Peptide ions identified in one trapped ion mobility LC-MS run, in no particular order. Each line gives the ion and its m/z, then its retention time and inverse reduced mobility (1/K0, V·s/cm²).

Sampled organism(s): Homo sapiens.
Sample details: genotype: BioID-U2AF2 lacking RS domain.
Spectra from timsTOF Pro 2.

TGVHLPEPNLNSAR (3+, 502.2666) RT 54.7 min; 1/K0 = 0.845
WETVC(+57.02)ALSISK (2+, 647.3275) RT 65.3 min; 1/K0 = 0.957
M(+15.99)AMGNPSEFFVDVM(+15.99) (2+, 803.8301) RT 87.9 min; 1/K0 = 1.031
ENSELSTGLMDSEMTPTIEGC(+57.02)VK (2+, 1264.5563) RT 78.8 min; 1/K0 = 1.308
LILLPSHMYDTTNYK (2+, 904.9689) RT 69.9 min; 1/K0 = 1.153
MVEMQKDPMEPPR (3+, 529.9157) RT 46.3 min; 1/K0 = 0.858
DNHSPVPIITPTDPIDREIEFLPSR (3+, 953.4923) RT 89.1 min; 1/K0 = 1.023
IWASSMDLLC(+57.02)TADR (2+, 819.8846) RT 79.6 min; 1/K0 = 1.079
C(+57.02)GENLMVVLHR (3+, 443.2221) RT 58.7 min; 1/K0 = 0.783
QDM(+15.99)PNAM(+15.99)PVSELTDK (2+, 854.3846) RT 49.2 min; 1/K0 = 1.088
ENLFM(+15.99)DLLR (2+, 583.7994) RT 86.6 min; 1/K0 = 0.931
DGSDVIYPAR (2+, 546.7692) RT 45.9 min; 1/K0 = 0.875
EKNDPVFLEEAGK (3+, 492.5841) RT 49.0 min; 1/K0 = 0.799
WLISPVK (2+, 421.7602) RT 62.7 min; 1/K0 = 0.790
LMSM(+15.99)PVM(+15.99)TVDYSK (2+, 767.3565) RT 52.1 min; 1/K0 = 1.044
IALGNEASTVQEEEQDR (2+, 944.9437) RT 54.4 min; 1/K0 = 1.118
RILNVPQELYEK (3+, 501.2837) RT 58.9 min; 1/K0 = 0.807
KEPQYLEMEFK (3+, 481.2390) RT 58.2 min; 1/K0 = 0.789